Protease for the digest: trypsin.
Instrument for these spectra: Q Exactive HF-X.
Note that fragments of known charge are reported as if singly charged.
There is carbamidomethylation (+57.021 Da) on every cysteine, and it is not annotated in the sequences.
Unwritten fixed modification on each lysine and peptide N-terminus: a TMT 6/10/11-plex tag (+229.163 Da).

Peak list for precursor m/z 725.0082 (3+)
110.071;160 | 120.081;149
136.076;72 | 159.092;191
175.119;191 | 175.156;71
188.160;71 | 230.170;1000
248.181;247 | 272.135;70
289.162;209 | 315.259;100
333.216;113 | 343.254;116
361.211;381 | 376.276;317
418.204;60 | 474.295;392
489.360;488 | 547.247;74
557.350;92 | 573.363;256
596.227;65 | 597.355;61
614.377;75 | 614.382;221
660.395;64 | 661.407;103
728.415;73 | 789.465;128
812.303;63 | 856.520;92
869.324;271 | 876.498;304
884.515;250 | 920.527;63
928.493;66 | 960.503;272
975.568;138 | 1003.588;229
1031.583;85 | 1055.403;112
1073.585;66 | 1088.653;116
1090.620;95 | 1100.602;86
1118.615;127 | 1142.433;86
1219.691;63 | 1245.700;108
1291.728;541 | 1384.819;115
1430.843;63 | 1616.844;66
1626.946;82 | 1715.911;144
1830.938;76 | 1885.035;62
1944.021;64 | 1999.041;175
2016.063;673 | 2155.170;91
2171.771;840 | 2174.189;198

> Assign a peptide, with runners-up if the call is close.
1. RLDVGNFSWGSECCTR, probability 99%

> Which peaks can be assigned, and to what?
120.081 is Imm-F | 159.092 is Imm-W | 175.119 is y1 | 230.170 is intact tag | 596.227 is y4 | 597.355 is b3-NH3 | 614.382 is b3 | 812.303 is y6 | 856.520 is a6 | 869.324 is y7 | 884.515 is b6 | 1003.588 is a7 | 1031.583 is b7 | 1055.403 is y8 | 1090.620 is a8 | 1100.602 is b8-H2O | 1118.615 is b8 | 1142.433 is y9

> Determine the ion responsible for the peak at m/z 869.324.
The ion y7 accounts for m/z 869.324: the last 7 residues (GSECCTR), charge 1+.